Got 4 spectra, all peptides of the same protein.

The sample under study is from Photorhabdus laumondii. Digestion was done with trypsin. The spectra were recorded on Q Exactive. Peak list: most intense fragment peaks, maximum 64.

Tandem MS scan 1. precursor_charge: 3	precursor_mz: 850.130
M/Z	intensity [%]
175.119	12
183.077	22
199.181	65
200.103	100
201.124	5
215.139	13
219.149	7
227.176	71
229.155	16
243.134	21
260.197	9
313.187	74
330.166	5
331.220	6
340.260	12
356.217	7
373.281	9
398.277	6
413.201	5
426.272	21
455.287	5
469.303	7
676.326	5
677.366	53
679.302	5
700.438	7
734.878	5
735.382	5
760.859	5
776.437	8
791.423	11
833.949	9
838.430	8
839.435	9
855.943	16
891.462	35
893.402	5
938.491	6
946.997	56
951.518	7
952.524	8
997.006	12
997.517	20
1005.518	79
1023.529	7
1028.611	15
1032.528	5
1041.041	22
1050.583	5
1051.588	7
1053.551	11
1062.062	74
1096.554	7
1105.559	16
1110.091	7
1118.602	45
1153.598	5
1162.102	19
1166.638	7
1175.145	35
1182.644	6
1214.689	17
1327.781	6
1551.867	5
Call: LLLESTPENSHLWSQINNVLLK, confident
Assignments:
260.197	y2 +LK
373.281	y3 +L
700.438	y6 +NNV
1028.611	y9 +SQI
1214.689	y10 +W
1327.781	y11 +L
1551.867	y13 +SH
776.437	y13++
227.176	b2 +LL
340.260	b3 +L
469.303	b4 +E
997.517	b9
1096.554	y19-NH3++
199.181	a2
330.166	int(LES)
356.217	int(LLE)

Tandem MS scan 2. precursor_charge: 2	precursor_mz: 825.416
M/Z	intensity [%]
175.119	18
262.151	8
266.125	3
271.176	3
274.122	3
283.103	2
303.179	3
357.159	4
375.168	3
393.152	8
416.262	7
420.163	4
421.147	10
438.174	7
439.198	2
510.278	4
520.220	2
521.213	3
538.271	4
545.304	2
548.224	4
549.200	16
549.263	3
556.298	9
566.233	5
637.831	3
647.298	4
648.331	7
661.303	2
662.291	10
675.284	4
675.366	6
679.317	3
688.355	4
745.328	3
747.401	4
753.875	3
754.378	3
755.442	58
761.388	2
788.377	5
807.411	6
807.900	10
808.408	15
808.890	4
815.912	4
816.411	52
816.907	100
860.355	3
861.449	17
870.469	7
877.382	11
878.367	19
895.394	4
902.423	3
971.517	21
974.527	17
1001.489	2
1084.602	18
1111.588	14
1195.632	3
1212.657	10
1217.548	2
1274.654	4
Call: QGDHQITDPLEIQR, confident
Assignments:
175.119	y1 +R
303.179	y2 +Q
416.262	y3 +I
545.304	y4 +E
755.442	y6 +PL
870.469	y7 +D
971.517	y8 +T
1084.602	y9 +I
1212.657	y10 +Q
675.366	y11++ +H
761.388	y13++ +GD
438.174	b4
566.233	b5 +Q
679.317	b6 +I
895.394	b8 +TD
1195.632	y10-NH3
283.103	b3-H2O
420.163	b4-H2O
421.147	b4-NH3
548.224	b5-H2O
661.303	b6-H2O
662.291	b6-NH3
877.382	b8-H2O
878.367	b8-NH3
439.198	b8-H2O++
1217.548	b11-NH3
816.411	parent-H2O++
816.907	parent-NH3++
266.125	int(HQ)
Likely interfering peptide: AAMTYHLNVVSAESR [z=2] - y2 262.151, b3 274.122, b4 375.168, y5 549.263, y6 648.331, b6 675.284, y7 747.401, b7 788.377, y8 861.449, b8 902.423, y9 974.527, b9 1001.489, y10 1111.588, y11 1274.654

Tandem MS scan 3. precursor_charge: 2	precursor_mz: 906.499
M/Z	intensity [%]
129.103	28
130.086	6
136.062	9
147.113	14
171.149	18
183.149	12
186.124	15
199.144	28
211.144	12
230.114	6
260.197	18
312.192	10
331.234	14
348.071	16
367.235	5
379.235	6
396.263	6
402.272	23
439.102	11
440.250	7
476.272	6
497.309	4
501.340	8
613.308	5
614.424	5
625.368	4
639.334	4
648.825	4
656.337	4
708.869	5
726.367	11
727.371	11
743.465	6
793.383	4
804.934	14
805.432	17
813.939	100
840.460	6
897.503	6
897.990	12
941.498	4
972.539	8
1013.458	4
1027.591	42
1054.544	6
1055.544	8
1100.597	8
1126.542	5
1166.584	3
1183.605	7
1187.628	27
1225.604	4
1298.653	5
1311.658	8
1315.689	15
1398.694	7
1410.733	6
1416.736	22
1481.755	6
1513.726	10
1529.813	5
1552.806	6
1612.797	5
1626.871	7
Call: GKPLTQSQNDELVAALK, confident
Assignments:
147.113	y1 +K
260.197	y2 +L
331.234	y3 +A
402.272	y4 +A
501.340	y5 +V
614.424	y6 +L
743.465	y7 +E
972.539	y9 +ND
1100.597	y10 +Q
1187.628	y11 +S
1315.689	y12 +Q
1416.736	y13 +T
708.869	y13++
1529.813	y14 +L
1626.871	y15 +P
813.939	y15++
186.124	b2 +GK
396.263	b4 +PL
497.309	b5 +T
625.368	b6 +Q
840.460	b8 +SQ
1311.658	b12
656.337	b12++
1410.733	b13 +V
1481.755	b14 +A
1552.806	b15 +A
129.103	y1-H2O
130.086	y1-NH3
1298.653	y12-NH3
804.934	y15-H2O++
805.432	y15-NH3++
379.235	b4-NH3
897.990	parent-NH3++
183.149	int(PL-CO)
211.144	int(PL)
230.114	int(TQ)
312.192	int(PLT)
440.250	int(PLTQ)

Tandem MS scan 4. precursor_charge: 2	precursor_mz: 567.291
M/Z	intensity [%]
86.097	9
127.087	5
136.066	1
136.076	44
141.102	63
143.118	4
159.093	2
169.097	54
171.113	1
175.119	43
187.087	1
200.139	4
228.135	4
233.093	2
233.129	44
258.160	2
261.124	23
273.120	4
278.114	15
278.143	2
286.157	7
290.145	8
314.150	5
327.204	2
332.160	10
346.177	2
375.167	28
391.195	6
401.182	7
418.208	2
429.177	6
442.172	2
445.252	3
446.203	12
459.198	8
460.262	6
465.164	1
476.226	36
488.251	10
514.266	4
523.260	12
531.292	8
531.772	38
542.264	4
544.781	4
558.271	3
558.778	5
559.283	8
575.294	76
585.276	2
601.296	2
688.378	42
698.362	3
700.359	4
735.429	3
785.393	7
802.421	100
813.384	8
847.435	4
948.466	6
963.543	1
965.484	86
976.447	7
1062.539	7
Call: APYNIVWDR, confident
Assignments:
175.119	y1 +R
290.145	y2 +D
476.226	y3 +W
575.294	y4 +V
688.378	y5 +I
802.421	y6 +N
965.484	y7 +Y
1062.539	y8 +P
531.772	y8++
169.097	b2 +AP
332.160	b3 +Y
446.203	b4 +N
559.283	b5 +I
273.120	y2-NH3
459.198	y3-NH3
785.393	y6-NH3
948.466	y7-NH3
523.260	y8-NH3++
314.150	b3-H2O
429.177	b4-NH3
542.264	b5-NH3
141.102	a2
418.208	a4
531.292	a5
558.778	parent-NH3++
200.139	int(NI-CO)
228.135	int(NI)
233.129	int(PY-CO)
258.160	int(VW-CO)
261.124	int(PY)
278.114	int(YN)
286.157	int(VW)
327.204	int(NIV)
375.167	int(PYN)
391.195	int(YNI)
401.182	int(VWD)
488.251	int(PYNI)
514.266	int(IVWD)
86.097	imm L/I
136.076	imm Y
159.093	imm W

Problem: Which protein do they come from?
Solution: Outer membrane protein assembly factor BamC (bamC, A0A6L9JHH5).

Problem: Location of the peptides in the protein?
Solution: LLLESTPENSHLWSQINNVLLK (106-127), QGDHQITDPLEIQR (184-197), APYNIVWDR (247-255), GKPLTQSQNDELVAALK (324-340).

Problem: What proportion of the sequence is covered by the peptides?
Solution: 62 of 349 residues, which is 18%.